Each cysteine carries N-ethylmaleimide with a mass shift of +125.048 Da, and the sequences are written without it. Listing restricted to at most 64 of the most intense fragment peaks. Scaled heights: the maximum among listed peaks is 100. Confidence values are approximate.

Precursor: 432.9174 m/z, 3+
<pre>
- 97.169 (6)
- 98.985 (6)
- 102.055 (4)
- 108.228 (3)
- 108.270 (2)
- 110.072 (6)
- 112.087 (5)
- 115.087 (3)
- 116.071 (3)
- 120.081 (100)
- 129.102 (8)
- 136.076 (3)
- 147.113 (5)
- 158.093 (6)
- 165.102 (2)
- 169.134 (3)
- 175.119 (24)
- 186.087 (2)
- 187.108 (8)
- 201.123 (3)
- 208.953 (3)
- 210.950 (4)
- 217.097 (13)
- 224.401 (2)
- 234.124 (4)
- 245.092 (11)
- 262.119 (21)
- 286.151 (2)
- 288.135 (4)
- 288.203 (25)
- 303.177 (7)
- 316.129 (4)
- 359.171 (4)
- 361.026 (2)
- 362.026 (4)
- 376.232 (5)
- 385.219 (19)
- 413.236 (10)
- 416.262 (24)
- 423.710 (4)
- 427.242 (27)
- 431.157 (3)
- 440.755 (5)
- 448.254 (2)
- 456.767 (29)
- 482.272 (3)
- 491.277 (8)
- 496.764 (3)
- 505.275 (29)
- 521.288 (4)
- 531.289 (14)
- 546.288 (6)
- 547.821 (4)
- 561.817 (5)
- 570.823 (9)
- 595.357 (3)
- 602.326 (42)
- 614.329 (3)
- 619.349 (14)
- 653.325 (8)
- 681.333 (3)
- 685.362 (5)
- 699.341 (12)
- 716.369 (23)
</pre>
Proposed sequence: RVEPLREELR
Certainty: 99%
Mods: none | Mass error: -0.5 ppm | Protein: Dynein heavy chain, cytoplasmic (Dhc64C, P37276)
Peak assignments: 102.055 imm E | 112.087 imm R-NH3 | 120.081 b2-NH3 2+ | 158.093 y1-NH3 | 175.119 y1 | 286.151 int RE | 288.203 y2 | 376.232 b6 2+ | 385.219 b3 | 427.242 p-NH3 3+ | 440.755 b7 2+ | 448.254 y7-NH3 2+ | 456.767 y7 2+ | 482.272 b4 | 496.764 b8-NH3 2+ | 505.275 b8 2+ | 521.288 y8 2+ | 546.288 y4 | 561.817 b9 2+ | 570.823 y9 2+ | 595.357 b5 | 685.362 y5-NH3

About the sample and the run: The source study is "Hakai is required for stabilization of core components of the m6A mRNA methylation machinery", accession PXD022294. organism=Drosophila melanogaster. Sample details: strain: S2R+; material: cells; genotype: control knockdown (lacZ dsRNA). The proteins had been digested by trypsin. Fragment spectra were generated by HCD and measured on Q Exactive Plus.